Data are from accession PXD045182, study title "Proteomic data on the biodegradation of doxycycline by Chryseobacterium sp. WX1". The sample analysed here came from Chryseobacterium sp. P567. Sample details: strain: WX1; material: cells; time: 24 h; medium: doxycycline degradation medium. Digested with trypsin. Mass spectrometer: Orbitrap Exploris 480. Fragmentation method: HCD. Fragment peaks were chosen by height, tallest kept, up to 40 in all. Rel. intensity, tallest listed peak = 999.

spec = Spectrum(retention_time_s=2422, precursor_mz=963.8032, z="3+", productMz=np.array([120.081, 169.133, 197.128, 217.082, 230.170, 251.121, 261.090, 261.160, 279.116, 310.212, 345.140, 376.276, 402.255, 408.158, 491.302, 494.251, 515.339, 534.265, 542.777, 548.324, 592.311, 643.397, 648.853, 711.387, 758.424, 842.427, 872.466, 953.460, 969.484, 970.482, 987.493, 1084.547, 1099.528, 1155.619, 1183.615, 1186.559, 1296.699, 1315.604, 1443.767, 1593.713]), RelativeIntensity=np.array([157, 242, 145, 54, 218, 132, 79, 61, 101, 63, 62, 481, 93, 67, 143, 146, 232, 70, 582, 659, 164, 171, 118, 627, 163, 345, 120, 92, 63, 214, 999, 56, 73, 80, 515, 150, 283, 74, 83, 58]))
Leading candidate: [TMT6plex]-TAIQDNDPVIFMESEQMYGDK[TMT6plex]
ID confidence: 99%
Modifications: a TMT 6/10/11-plex tag on the N-terminus and a TMT 6/10/11-plex tag on K21
Elemental formula: C120[13C]8H199N27[15N]2O42S2
Theoretical neutral mass: 2888.3978 Da
Precursor mass error: -3.5 ppm
Share of listed intensity explained: 87%
Cleavages seen: 19 of 20
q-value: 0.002
Residues the ladder does not order: T1-A2
Identified fragments:
376.276	y(1)
491.302	y(2)
548.324	y(3)
711.387	y(4)
842.427	y(5)
970.482	y(6)
1099.528	y(7)
1186.559	y(8)
1315.604	y(9)
1593.713	y(11)
402.255	b(2)
515.339	b(3)
643.397	b(4)
758.424	b(5)
872.466	b(6)
987.493	b(7)
1084.547	b(8)
1183.615	b(9)
1296.699	b(10)
1443.767	b(11)
953.460	y(6)-NH3
969.484	b(7)-H2O
1155.619	a(9)
169.133	internal PV-CO
197.128	internal PV
217.082	internal ES
251.121	internal FM-CO
261.090	internal ME
261.160	internal IF
279.116	internal FM
310.212	internal PVI
345.140	internal SEQ
408.158	internal FME
120.081	imm(F)
230.170	cleaved tag